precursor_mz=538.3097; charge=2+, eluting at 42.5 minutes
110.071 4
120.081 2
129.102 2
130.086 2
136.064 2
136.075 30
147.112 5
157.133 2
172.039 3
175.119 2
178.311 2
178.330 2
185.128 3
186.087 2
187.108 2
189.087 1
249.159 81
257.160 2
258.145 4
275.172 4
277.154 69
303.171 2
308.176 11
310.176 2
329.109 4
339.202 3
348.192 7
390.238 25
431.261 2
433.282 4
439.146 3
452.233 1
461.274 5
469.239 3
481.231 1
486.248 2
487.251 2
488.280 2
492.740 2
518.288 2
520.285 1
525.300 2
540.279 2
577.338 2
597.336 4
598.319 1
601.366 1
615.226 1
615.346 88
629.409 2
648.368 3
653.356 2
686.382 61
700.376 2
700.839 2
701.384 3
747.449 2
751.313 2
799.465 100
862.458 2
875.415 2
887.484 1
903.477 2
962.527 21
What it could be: {"IYLAPSGVQK": 0.99}
Molecular formula: C50H82N12O14 | Error: -2.3 ppm | Matched intensity: 87% | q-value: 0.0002 | Protein's organism: Rhodotorula toruloides | Precursor neutral mass: 1074.605 Da
Assigned peaks:
  129.10 y1-H2O
  130.09 y1-NH3
  136.08 immonium Y
  147.11 y1
  157.13 int LA-CO
  185.13 int LA
  249.16 a2
  257.16 y2-H2O
  258.15 y2-NH3
  275.17 y2
  277.15 b2
  308.18 y6^2
  348.19 int YLA
  390.24 b3
  431.26 y4
  433.28 a4
  461.27 b4
  469.24 int PSGVQ
  518.29 y5
  597.34 y6-H2O
  598.32 y6-NH3
  615.35 y6
  686.38 y7
  799.47 y8
  962.53 y9

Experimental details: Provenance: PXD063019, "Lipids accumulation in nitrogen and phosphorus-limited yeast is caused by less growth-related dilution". Organisms in this study: Yarrowia lipolytica and Rhodotorula toruloides. Recorded for this sample: strain: IFO0880; material: cells; method: label-free data-dependent acquisition, Orbitrap Fusion Lumos. Digestion protease: trypsin. Fragment ions were generated by HCD.